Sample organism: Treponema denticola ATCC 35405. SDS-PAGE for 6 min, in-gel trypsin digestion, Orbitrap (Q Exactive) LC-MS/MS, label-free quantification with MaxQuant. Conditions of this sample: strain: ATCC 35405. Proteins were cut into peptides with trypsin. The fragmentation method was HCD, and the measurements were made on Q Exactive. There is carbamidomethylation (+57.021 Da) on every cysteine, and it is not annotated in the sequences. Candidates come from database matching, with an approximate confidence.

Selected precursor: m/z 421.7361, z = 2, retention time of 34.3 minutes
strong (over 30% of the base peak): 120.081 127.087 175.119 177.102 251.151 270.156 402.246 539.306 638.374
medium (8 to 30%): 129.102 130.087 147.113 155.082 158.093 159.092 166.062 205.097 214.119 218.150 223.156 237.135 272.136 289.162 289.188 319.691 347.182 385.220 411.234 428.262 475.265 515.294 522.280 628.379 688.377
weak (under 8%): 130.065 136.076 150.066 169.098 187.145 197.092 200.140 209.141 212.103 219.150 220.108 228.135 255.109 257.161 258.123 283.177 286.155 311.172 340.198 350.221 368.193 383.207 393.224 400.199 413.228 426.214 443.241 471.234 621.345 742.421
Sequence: GFVHLNR [99%]
Modifications: none; Calculated monoisotopic mass: 841.4559 Da; Intensity explained: 65%; Bond coverage: 6 of 6; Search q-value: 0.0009; Protein: M18 family aminopeptidase (TDE_0829, Q73PH0); Protein positions: 32-38; Observed mass: 841.458 Da; Stretches of unproven order: none
Peak labels: 120.081 is F immonium | 158.093 is y1-NH3 | 175.119 is y1 | 177.102 is a2 | 200.140 is internal LN-CO | 205.097 is b2 | 209.141 is internal VH-CO | 223.156 is internal HL-CO | 228.135 is internal LN | 237.135 is internal VH | 251.151 is internal HL | 270.156 is y4²⁺ | 272.136 is y2-NH3 | 286.155 is b3-H2O | 289.162 is y2 | 319.691 is y5²⁺ | 350.221 is internal VHL | 385.220 is y3-NH3 | 393.224 is y6²⁺ | 402.246 is y3 | 522.280 is y4-NH3 | 539.306 is y4 | 621.345 is y5-NH3 | 638.374 is y5